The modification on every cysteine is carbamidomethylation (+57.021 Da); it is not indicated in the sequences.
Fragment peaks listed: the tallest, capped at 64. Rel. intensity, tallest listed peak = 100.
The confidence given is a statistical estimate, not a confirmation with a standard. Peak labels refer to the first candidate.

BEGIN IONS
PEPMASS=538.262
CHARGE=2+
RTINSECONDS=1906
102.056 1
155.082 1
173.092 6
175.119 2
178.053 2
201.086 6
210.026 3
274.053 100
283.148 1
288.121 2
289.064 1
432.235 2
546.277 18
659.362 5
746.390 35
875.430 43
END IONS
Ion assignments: immonium E at 102.056, a2 at 173.092, y1 at 175.119, b2 at 201.086, y3 at 432.235, y4 at 546.277, y5 at 659.362, y6 at 746.390, y7 at 875.430
Proposed peptide: AEESINAWR [confident, 99%]
Modified residues: none
Chemical formula: C46H70N14O16
Calculated monoisotopic mass: 1074.5094 Da
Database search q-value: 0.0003
Measured neutral mass: 1074.509 Da
Order not fixed by the main ion series: A1-E2, A7-W8

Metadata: Protease for the digest: trypsin. Acquired on Q Exactive.